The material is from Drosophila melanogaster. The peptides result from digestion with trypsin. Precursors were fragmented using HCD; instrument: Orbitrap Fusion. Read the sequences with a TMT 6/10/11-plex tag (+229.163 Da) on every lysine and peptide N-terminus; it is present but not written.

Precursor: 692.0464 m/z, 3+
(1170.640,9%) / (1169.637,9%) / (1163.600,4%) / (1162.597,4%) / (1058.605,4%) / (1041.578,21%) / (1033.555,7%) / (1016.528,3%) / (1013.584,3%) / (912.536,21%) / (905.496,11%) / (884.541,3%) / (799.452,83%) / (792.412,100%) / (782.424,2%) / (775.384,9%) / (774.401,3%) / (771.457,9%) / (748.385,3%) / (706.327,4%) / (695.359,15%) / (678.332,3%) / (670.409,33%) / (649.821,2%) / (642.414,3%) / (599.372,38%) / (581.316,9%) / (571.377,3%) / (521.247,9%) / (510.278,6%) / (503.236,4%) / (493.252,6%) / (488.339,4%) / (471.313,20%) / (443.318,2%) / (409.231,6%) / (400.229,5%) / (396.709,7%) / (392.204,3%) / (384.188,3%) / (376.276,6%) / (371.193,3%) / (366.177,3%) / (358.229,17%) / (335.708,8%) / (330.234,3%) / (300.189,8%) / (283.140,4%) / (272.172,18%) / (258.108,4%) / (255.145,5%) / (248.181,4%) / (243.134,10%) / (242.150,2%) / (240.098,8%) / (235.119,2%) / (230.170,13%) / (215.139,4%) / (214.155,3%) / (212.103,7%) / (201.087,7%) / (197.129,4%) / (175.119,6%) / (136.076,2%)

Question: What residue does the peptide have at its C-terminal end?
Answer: That is arginine (R).

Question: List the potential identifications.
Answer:
1. QLQAELEQLPNATHPR [99%]

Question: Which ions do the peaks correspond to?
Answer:
792.41 → y7
799.45 → b5
599.37 → b3
670.41 → b4
912.54 → b6
1041.58 → b7
471.31 → b2
272.17 → y2
358.23 → b1
695.36 → y6
230.17 → tag ion
905.50 → y8
243.13 → int. EL
1170.64 → b8 13C
581.32 → y5
521.25 → int. PNATH
1169.64 → b8
771.46 → a5
775.38 → y7-NH3
240.10 → int. EQ-H2O
396.71 → y7++
1033.56 → y9
212.10 → int. PN
201.09 → int. AE
510.28 → y4
175.12 → y1
409.23 → y3
493.25 → y4-NH3
255.15 → y2-NH3
215.14 → int. EL-CO
258.11 → int. EQ
283.14 → int. PNA
1163.60 → y10 13C
1162.60 → y10
571.38 → a3
392.20 → y3-NH3
678.33 → y6-NH3
1016.53 → y9-NH3
330.23 → a1
384.19 → int. PNAT
884.54 → a6
642.41 → a4
1013.58 → a7
774.40 → y7-H2O
371.19 → int. LEQ
214.16 → int. LQ-CO
443.32 → a2
242.15 → int. LQ
235.12 → int. HP
782.42 → b5-NH3